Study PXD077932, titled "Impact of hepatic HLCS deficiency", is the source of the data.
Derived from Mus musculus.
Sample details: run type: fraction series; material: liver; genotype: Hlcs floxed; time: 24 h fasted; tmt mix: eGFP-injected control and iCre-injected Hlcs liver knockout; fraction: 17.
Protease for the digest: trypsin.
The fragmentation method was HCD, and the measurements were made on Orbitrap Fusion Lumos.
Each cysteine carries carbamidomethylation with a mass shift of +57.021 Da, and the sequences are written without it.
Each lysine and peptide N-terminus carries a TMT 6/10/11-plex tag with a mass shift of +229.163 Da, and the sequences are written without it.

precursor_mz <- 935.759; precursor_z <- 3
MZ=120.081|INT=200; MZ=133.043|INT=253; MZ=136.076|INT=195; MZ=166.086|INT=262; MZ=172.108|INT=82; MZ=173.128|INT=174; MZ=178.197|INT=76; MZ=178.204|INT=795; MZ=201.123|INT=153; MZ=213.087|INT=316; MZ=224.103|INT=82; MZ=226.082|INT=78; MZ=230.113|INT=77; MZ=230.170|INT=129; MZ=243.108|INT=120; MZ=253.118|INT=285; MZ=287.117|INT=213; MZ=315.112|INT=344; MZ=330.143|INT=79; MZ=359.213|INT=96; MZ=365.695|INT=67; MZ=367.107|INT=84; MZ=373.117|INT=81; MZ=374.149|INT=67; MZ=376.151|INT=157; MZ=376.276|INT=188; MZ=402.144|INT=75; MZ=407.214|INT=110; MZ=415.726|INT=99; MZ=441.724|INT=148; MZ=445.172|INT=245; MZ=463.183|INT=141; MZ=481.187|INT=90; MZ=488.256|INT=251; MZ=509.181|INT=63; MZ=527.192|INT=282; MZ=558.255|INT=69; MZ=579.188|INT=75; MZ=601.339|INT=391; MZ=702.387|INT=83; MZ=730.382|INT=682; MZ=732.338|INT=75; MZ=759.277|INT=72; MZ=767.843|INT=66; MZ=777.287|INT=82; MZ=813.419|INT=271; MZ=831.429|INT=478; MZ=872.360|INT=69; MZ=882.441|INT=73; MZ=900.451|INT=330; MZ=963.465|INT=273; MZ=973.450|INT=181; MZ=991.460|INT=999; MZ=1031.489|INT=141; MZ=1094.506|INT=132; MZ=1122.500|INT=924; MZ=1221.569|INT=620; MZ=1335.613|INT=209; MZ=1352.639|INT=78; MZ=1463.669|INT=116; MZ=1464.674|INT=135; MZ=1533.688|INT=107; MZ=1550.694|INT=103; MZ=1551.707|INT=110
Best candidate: EELETCMVNQSPGCPDYSILSF - 0.99
Mods: only the fixed ones | Bonds covered: 13 of 21 | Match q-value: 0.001 | Measured neutral mass: 2804.255 Da | Termini: one end was not made by the enzyme
Explained peaks: 991.460: b6; 1122.500: b7; 730.382: b4; 1221.569: b8; 831.429: b5; 601.339: b3; 315.112: internal-PGC; 213.087: internal-PD; 253.118: y2; 527.192: internal-PGCPD; 963.465: a6; 813.419: b5-H2O; 166.086: y1; 133.043: immonium C(cam); 488.256: b2; 1335.613: b9; 120.081: immonium F; 136.076: immonium Y; 973.450: b6-H2O; 173.128: internal-SI-CO; 376.151: internal-PDY; 201.123: internal-SI; 463.183: internal-PDYS; 1464.674: b10 isotope; 1094.506: a7; 230.170: tag ion; 243.108: internal-NQ; 1463.669: b10; 1551.707: b11 isotope; 1533.688: b11-NH3; 1550.694: b11; 359.213: b1; 702.387: a4; 373.117: internal-CPD; 330.143: internal-NQS; 402.144: internal-SPGC